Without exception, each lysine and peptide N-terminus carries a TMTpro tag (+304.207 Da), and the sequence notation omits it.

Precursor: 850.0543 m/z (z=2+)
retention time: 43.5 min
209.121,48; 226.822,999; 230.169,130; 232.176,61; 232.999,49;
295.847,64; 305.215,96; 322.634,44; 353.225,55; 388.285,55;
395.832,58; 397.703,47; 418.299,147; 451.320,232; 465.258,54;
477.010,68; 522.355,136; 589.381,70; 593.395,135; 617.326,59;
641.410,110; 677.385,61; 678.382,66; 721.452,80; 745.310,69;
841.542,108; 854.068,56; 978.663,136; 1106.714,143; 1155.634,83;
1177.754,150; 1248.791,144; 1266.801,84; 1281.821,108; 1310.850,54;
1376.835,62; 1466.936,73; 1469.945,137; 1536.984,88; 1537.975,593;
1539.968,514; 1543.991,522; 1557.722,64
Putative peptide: LKQQAAK
Reliability: 98%
Close rivals: -
Cleavages seen: 5 of 6
Species: Bdellovibrio bacteriovorus
Measured neutral mass: 1698.094 Da
Order not fixed by the main ion series: K2-Q3
Peak labels:
451.32  y1
522.36  y2
593.40  y3
721.45  y4
1281.82  y6
641.41  y6²⁺
418.30  b1
978.66  b3
1106.71  b4
1177.75  b5
589.38  b5²⁺
1248.79  b6
841.54  parent-NH3²⁺
305.22  cleaved tag

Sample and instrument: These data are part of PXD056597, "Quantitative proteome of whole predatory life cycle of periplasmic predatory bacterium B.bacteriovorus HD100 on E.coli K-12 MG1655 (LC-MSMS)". Taxon: Bdellovibrio bacteriovorus HD100. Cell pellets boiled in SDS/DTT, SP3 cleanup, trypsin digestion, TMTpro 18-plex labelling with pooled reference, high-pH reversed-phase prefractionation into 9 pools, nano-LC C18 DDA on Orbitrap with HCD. Recorded for this sample: strain: HD100 and K-12 MG1655; material: cell pellet; genotype: wild type; medium: Ca/HEPES buffer. Proteolysis: trypsin. Instrument | Orbitrap Fusion Lumos.